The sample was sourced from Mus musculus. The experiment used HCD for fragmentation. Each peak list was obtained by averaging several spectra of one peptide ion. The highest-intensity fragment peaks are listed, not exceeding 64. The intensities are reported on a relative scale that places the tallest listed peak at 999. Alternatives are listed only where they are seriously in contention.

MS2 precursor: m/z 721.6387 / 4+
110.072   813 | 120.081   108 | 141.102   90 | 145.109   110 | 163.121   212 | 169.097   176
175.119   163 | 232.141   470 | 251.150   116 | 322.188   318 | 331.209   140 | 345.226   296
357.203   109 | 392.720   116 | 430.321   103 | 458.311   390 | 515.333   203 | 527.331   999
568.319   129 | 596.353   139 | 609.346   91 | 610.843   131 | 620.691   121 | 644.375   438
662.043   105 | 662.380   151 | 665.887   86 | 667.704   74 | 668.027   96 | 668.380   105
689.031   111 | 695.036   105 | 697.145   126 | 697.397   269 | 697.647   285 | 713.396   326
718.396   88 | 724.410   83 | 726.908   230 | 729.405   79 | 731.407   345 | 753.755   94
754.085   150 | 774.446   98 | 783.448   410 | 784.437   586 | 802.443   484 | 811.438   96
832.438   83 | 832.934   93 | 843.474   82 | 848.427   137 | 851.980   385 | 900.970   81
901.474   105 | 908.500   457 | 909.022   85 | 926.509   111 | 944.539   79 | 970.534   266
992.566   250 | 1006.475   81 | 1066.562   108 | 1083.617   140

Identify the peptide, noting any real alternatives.
[iTRAQ4plex]-SLLGESAPALHLNK[iTRAQ4plex]GTPSQS[Phospho]PVVGR
Conf.: near certain, 98%
Close rivals: n/a

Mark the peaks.
y1 175.119
y3 331.209
y5 527.331
y9 1006.475
y14 2+ 832.438
y15 2+ 900.970
b1 232.141
b2 345.226
b3 458.311
b4 515.333
b5 644.375
b6 731.407
b7 802.443
b9 970.534
b10 1083.617
b11 2+ 610.843
b13 2+ 724.410
y6-H3PO4 596.353
y8-H3PO4 811.438
y9-H3PO4 908.500
y11-H3PO4 1066.562
y13-H3PO4 2+ 726.908
y14-H3PO4 2+ 783.448
y18-H3PO4 2+ 992.566
b6-H2O 713.396
b7-H2O 784.437
a7 774.446
precursor-H3PO4 4+ 697.145
AP-CO internal 141.102
AP internal 169.097
LH internal 251.150
ALH internal 322.188
Imm-H 110.072
whole tag 145.109
precursor-H3PO4 4+ M+1 697.397
precursor-H3PO4 4+ M+2 697.647
y14 2+ M+1 832.934
y15 2+ M+1 901.474

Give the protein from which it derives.
Arf-GAP domain and FG repeat-containing protein 1 (Agfg1, Q8K2K6), residues 162 to 186.

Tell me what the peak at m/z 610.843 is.
Peak at m/z 610.843, assigned b11 2+: the first 11 residues (SLLGESAPALH), charge 2+.

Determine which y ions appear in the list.
y1, y3, y5, y9, y14 and y15.